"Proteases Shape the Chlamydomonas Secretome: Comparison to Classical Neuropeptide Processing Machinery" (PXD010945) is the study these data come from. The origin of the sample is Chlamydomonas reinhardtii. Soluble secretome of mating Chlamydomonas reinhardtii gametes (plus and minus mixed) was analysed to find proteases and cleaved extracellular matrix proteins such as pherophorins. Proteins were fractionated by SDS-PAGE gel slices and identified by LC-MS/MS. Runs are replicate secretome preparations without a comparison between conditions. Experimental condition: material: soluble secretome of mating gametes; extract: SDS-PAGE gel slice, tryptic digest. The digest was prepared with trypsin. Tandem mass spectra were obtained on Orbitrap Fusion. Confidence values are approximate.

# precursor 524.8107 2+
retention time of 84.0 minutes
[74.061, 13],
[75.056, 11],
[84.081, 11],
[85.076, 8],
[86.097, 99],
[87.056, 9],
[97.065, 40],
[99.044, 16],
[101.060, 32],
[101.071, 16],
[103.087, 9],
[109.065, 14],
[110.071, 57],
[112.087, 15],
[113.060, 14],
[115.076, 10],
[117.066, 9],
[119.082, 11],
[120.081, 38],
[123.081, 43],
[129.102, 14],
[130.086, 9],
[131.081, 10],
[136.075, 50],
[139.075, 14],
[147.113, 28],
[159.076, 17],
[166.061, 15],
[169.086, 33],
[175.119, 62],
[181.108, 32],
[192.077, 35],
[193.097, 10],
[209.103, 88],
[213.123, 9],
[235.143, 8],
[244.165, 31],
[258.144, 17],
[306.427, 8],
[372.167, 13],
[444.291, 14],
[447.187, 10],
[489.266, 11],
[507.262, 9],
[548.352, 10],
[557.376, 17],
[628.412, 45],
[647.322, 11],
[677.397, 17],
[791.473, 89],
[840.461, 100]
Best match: TGVYALAVVR (confidence 99%)
Chemical formula: C48H81N13O13
Calculated mass: 1047.6077 Da
Explained intensity: 34%
Protein match: Uncharacterized protein (CHLRE_08g385450v5, A8IYY6)
Neutral mass: 1047.607 Da
Residues whose order the peaks leave open: T1-G2, A7-V9
Peak labels: 74.061 [a1], 86.097 [L/I immonium], 112.087 [R-17 immonium], 131.081 [a2], 136.075 [Y immonium], 159.076 [b2], 175.119 [y1], 258.144 [b3], 444.291 [y4], 557.376 [y5], 628.412 [y6], 791.473 [y7]